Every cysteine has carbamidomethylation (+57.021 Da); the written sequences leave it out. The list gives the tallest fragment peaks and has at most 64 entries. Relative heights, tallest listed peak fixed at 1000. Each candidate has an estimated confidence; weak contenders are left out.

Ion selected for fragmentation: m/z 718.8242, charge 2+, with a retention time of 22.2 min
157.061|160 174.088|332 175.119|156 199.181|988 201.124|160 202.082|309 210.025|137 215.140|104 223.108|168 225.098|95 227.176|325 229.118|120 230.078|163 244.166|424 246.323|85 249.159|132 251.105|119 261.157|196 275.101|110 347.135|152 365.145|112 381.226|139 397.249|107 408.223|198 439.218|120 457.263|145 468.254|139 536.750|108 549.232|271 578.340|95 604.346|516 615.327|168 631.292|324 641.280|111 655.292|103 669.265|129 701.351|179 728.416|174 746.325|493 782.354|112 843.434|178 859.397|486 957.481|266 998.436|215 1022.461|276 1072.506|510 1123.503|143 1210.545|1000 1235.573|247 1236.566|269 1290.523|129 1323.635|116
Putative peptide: NSYDNDLFSHPK
Probability: 90%
Other possibilities: none
Mods: none; Calculated mass: 1435.6368 Da; Mass error: -2.1 ppm; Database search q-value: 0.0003; Order taken from the database: N1-S2
Peak identities: 174.09 a2, 202.08 b2, 244.17 y2, 347.14 b3-18, 365.15 b3, 381.23 y3, 468.25 y4, 536.75 y9(2+), 615.33 y5, 728.42 y6, 843.43 y7, 957.48 y8, 1072.51 y9, 1235.57 y10, 1236.57 y10+i, 1290.52 b11

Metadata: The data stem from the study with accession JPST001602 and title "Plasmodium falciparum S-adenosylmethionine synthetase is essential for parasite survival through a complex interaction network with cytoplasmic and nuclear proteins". Sample conditions: organism: Plasmodium falciparum; strain: NF54; extract: streptavidin pull-down of biotinylated proteins; method: nanoLC-MS/MS Orbitrap Exploris 480 DDA positive mode. Digest: trypsin. Fragmented using HCD.